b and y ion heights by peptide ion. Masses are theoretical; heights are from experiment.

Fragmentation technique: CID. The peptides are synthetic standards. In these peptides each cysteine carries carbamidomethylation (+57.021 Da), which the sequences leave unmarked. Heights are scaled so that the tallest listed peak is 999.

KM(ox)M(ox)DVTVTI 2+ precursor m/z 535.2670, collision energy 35
233.150:496 [y2] 276.138:2 [b2] 332.218:50 [y3] 369.662:6 [b6++] 419.196:58 [b7++] 423.173:7 [b3]
433.266:145 [y4] 469.720:999 [b8++] 637.268:207 [b5] 647.361:4 [y6] 738.316:104 [b6] 794.396:3 [y7]
837.384:939 [b7] 938.432:107 [b8] 941.432:1 [y8]

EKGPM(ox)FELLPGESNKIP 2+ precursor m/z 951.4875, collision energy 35
357.250:2 [y3] 531.270:1 [b9++] 558.325:4 [y5] 598.830:2 [y11++] 608.308:3 [b11++] 672.364:2 [y12++]
706.323:2 [b6] 716.345:10 [b13++] 744.389:3 [y7] 773.366:3 [b14++] 794.408:2 [y14++] 822.919:27 [y15++]
835.365:10 [b7] 837.414:81 [b15++] 841.441:150 [y8] 886.966:56 [y16++] 893.956:999 [b16++] 954.525:3 [y9]
1061.534:96 [b9] 1067.609:6 [y10] 1158.586:5 [b10] 1196.652:4 [y11] 1343.721:2 [y12] 1344.650:21 [b12]
1431.682:6 [b13] 1545.725:2 [b14] 1644.830:6 [y15] 1673.820:6 [b15]

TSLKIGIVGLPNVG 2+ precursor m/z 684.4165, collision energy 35
289.151:6 [y3] 302.171:12 [b3] 357.231:1 [b7++] 386.203:664 [y4] 406.766:1 [b8++] 430.266:66 [b4]
435.276:2 [b9++] 491.818:5 [b10++] 499.287:51 [y5] 533.835:9 [y11++] 540.345:11 [b11++] 543.350:77 [b5]
556.309:184 [y6] 590.377:135 [y12++] 597.366:77 [b12++] 600.372:39 [b6] 646.900:396 [b13++] 655.377:345 [y7]
713.456:379 [b7] 768.461:34 [y8] 812.524:548 [b8] 825.483:70 [y9] 869.545:67 [b9] 938.567:246 [y10]
982.630:999 [b10] 1066.662:54 [y11] 1079.682:5 [b11] 1179.746:21 [y12] 1193.725:25 [b12]

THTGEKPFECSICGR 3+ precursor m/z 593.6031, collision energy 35
175.119:2 [y1] 199.095:8 [b4++] 232.140:6 [y2] 239.114:209 [b2] 253.131:2 [y4++] 263.616:1 [b5++]
296.647:4 [y5++] 327.664:2 [b6++] 340.162:34 [b3] 376.663:16 [y6++] 392.171:34 [y3] 397.183:4 [b4]
441.184:12 [y7++] 449.725:4 [b8++] 505.255:61 [y4] 514.246:18 [b9++] 514.718:18 [y8++] 526.226:9 [b5]
563.244:114 [y9++] 592.287:7 [y5] 627.292:63 [y10++] 637.777:14 [b11++] 654.321:9 [b6] 691.813:14 [y11++]
694.319:15 [b12++] 720.324:580 [y12++] 751.373:8 [b7] 752.318:71 [y6] 770.848:999 [y13++] 774.334:10 [b13++]
802.845:7 [b14++] 839.377:2 [y14++] 881.360:28 [y7] 898.442:5 [b8] 1027.484:3 [b9] 1028.429:9 [y8]
1125.482:74 [y9] 1253.577:3 [y10] 1439.641:1 [y12]

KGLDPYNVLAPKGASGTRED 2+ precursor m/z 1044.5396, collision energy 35
299.208:7 [b3] 414.235:536 [b4] 419.188:9 [y3] 509.252:5 [y10++] 511.287:7 [b5] 520.236:10 [y4]
536.295:2 [b10++] 577.258:25 [y5] 601.312:3 [y12++] 650.846:7 [y13++] 664.290:56 [y6] 674.351:35 [b6]
677.380:9 [b13++] 707.868:30 [y14++] 735.327:38 [y7] 756.414:19 [b15++] 788.394:45 [b7] 789.400:22 [y15++]
792.348:169 [y8] 835.449:2 [b17++] 837.926:979 [y16++] 887.462:139 [b8] 895.439:99 [y17++] 913.500:79 [b18++]
920.443:52 [y9] 951.981:63 [y18++] 978.021:304 [b19++] 980.492:383 [y19++] 1000.546:246 [b9] 1017.496:969 [y10]
1071.583:345 [b10] 1088.533:401 [y11] 1168.636:16 [b11] 1201.617:324 [y12] 1296.731:60 [b12] 1300.686:96 [y13]
1353.753:8 [b13] 1414.729:71 [y14] 1424.790:36 [b14] 1511.822:13 [b15] 1568.843:5 [b16] 1577.792:15 [y15]
1669.891:3 [b17] 1674.845:999 [y16] 1789.871:11 [y17] 1959.977:2 [y19]

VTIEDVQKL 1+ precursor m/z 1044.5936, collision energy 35
314.207:17 [b3] 388.255:247 [y3] 443.250:201 [b4] 487.324:323 [y4] 558.277:751 [b5] 602.351:506 [y5]
657.345:999 [b6] 731.393:269 [y6] 785.404:983 [b7] 844.477:383 [y7] 913.499:415 [b8] 945.525:56 [y8]

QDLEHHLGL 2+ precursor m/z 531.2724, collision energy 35
189.123:54 [y2] 220.137:41 [y4++] 244.093:164 [b2] 302.207:178 [y3] 312.143:35 [b5++] 353.188:5 [y6++]
357.177:88 [b3] 409.730:230 [y7++] 437.214:295 [b7++] 439.266:193 [y4] 465.725:999 [b8++] 467.243:323 [y8++]
486.219:145 [b4] 576.325:238 [y5] 623.278:74 [b5] 705.368:120 [y6] 760.337:159 [b6] 818.452:176 [y7]
873.421:35 [b7] 930.443:167 [b8] 933.479:9 [y8]

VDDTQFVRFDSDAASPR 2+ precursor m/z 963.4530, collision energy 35
272.172:6 [y2] 330.130:3 [b3] 359.204:13 [y3] 430.241:9 [y4] 431.177:6 [b4] 483.220:23 [y9++]
501.278:558 [y5] 559.236:6 [b5] 561.270:9 [y10++] 610.805:7 [y11++] 612.288:1 [b10++] 616.305:10 [y6]
655.804:1 [b11++] 684.339:12 [y12++] 703.337:340 [y7] 706.304:10 [b6] 713.318:3 [b12++] 748.368:17 [y13++]
748.836:17 [b13++] 784.355:21 [b14++] 798.892:923 [y14++] 805.373:6 [b7] 818.364:38 [y8] 856.405:999 [y15++]
876.397:2 [b16++] 913.919:9 [y16++] 965.432:12 [y9] 1108.542:14 [b9] 1121.533:4 [y10] 1220.602:3 [y11]
1223.569:345 [b10] 1310.601:10 [b11] 1367.670:1 [y12] 1425.628:487 [b12] 1495.729:1 [y13] 1496.665:13 [b13]
1567.702:30 [b14] 1654.734:37 [b15] 1751.787:8 [b16]

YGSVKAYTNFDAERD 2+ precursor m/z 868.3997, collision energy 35
290.146:131 [y2] 308.124:52 [b3] 385.198:4 [b7++] 407.193:44 [b4] 419.188:18 [y3] 490.226:325 [y4]
535.287:65 [b5] 566.277:3 [b10++] 601.260:6 [y10++] 605.253:76 [y5] 606.325:174 [b6] 659.309:2 [b12++]
665.307:268 [y11++] 714.841:93 [y12++] 752.321:118 [y6] 758.357:101 [y13++] 769.388:155 [b7] 786.868:68 [y14++]
801.881:256 [b14++] 870.436:4 [b8] 967.412:429 [y8] 984.479:32 [b9] 1130.475:739 [y9] 1131.547:293 [b10]
1201.512:999 [y10] 1246.574:222 [b11] 1317.611:16 [b12] 1329.607:235 [y11] 1428.675:10 [y12] 1446.654:36 [b13]
1515.707:2 [y13] 1572.729:1 [y14] 1602.755:1 [b14]

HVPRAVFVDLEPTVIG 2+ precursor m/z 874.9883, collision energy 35
288.192:1 [y3] 389.239:4 [y4] 453.769:3 [b8++] 486.292:127 [y5] 490.288:9 [b4] 511.283:16 [b9++]
561.326:9 [b5] 567.825:8 [b10++] 615.335:18 [y6] 632.346:114 [b11++] 660.394:83 [b6] 680.872:34 [b12++]
708.398:11 [y13++] 728.419:34 [y7] 731.396:142 [b13++] 756.925:60 [y14++] 780.930:768 [b14++] 806.459:6 [y15++]
807.462:42 [b7] 837.472:999 [b15++] 843.446:48 [y8] 906.531:105 [b8] 942.514:7 [y9] 1021.558:126 [b9]
1089.583:10 [y10] 1134.642:63 [b10] 1188.651:6 [y11] 1259.688:5 [y12] 1263.684:365 [b11] 1360.737:1 [b12]
1415.789:4 [y13] 1461.785:4 [b13] 1512.842:143 [y14] 1560.853:7 [b14] 1611.911:5 [y15]

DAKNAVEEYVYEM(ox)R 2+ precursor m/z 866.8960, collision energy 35
315.166:22 [b3] 322.154:44 [y2] 429.204:59 [b8++] 429.209:59 [b4] 451.197:80 [y3] 500.246:71 [b5]
503.221:7 [y7++] 560.269:6 [b10++] 599.315:115 [b6] 614.260:300 [y4] 617.276:9 [y9++] 652.795:28 [y10++]
706.322:32 [b12++] 713.329:138 [y5] 728.357:59 [b7] 773.864:253 [y12++] 779.840:175 [b13++] 809.383:460 [y13++]
857.400:999 [b8] 876.392:167 [y6] 1005.435:287 [y7] 1020.463:56 [b9] 1119.532:309 [b10] 1134.477:498 [y8]
1233.546:326 [y9] 1282.595:80 [b11] 1304.583:255 [y10] 1411.638:42 [b12] 1418.626:132 [y11] 1558.673:82 [b13]

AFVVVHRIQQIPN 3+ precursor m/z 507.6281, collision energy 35
219.113:4 [b2] 230.114:141 [y2] 318.181:2 [b3] 343.198:5 [y3] 405.243:2 [b7++] 417.250:1 [b4]
434.754:2 [y7++] 461.785:4 [b8++] 471.256:4 [y4] 516.318:1 [b5] 525.814:8 [b9++] 552.817:1 [y9++]
589.843:54 [b10++] 599.315:1 [y5] 602.352:11 [y10++] 646.385:999 [b11++] 651.886:49 [y11++] 694.912:28 [b12++]
712.399:1 [y6] 725.420:1 [y12++] 809.478:1 [b7] 868.500:1 [y7] 922.562:2 [b8] 1050.621:1 [b9]

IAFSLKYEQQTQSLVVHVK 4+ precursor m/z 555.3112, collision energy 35
161.441:2 [y4+++] 185.128:499 [b2] 194.464:5 [y5+++] 232.159:2 [y6+++] 241.658:15 [y4++] 246.181:41 [y2]
261.169:22 [y7+++] 291.192:42 [y5++] 332.197:99 [b3] 380.224:41 [y10+++] 383.240:77 [y3] 391.250:97 [y7++]
412.239:32 [b7++] 419.229:82 [b4] 422.910:65 [y11+++] 455.279:52 [y8++] 482.309:349 [y4] 505.803:163 [y9++]
520.279:184 [y13+++] 532.313:133 [b5] 540.790:251 [b9++] 562.977:80 [y14+++] 569.833:73 [y10++] 581.377:512 [y5]
600.672:416 [y15+++] 604.819:89 [b10++] 629.683:999 [y16+++] 633.862:39 [y11++] 655.343:113 [b11++] 658.355:96 [b17+++]
660.408:64 [b6] 694.461:191 [y6] 698.383:97 [y12++] 702.385:733 [y18+++] 719.372:228 [b12++] 762.888:116 [b13++]
779.915:70 [y13++] 781.493:351 [y7] 819.430:16 [b14++] 823.471:12 [b7] 843.962:29 [y14++] 900.504:46 [y15++]
909.552:81 [y8] 944.020:16 [y16++] 952.514:33 [b8] 987.028:5 [b17++] 1010.599:31 [y9] 1017.555:10 [y17++]
1080.572:14 [b9] 1138.658:1 [y10] 1208.631:6 [b10] 1309.679:8 [b11] 1395.759:3 [y12] 1524.769:1 [b13]

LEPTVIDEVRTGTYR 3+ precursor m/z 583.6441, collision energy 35
175.119:1 [y1] 243.134:119 [b2] 299.153:1 [y5++] 338.182:1 [y2] 377.204:2 [y6++] 426.738:19 [y7++]
439.230:1 [y3] 441.234:2 [b4] 491.259:10 [y8++] 496.251:1 [y4] 540.303:11 [b5] 548.773:11 [y9++]
597.299:1 [y5] 605.315:36 [y10++] 627.340:1 [b11++] 653.387:3 [b6] 654.849:29 [y11++] 655.851:3 [b12++]
705.373:10 [y12++] 706.375:9 [b13++] 753.899:999 [y13++] 768.414:1 [b7] 787.907:1 [b14++] 818.420:9 [y14++]
852.469:1 [y7] 897.456:2 [b8] 981.511:1 [y8] 996.525:1 [b9]